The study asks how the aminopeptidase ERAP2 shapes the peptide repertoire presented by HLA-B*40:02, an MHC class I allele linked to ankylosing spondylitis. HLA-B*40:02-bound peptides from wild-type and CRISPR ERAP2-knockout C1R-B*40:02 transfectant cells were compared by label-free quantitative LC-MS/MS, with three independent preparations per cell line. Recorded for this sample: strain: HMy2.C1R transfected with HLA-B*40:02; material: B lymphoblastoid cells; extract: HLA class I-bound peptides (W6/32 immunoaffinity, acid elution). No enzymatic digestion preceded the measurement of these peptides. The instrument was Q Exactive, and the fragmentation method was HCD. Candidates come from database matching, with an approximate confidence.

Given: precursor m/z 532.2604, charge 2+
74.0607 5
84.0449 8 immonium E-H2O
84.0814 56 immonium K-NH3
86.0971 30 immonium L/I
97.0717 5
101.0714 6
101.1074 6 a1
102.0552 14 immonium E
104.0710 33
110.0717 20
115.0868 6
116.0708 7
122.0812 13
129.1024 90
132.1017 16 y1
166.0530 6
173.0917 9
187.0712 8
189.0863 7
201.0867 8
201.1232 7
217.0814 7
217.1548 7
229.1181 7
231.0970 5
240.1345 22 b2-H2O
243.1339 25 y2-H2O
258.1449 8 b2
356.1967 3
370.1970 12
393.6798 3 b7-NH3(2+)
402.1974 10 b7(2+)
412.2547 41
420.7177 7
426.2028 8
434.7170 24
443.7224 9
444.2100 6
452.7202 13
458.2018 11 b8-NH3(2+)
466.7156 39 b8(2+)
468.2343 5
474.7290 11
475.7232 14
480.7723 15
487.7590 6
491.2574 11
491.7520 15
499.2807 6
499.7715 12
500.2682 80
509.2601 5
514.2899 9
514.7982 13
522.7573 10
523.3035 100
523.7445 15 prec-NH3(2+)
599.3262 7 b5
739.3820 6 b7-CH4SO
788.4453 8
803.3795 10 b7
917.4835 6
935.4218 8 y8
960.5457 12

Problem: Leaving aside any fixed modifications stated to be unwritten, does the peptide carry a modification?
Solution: Yes, this peptide carries oxidation on M7.

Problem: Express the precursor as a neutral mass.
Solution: The m/z less the proton mass (1.00728), all multiplied by 2, is 1062.506 Da.

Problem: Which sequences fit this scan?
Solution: KERANGM(+15.99)EL
Match probability: 90%
Runners-up: -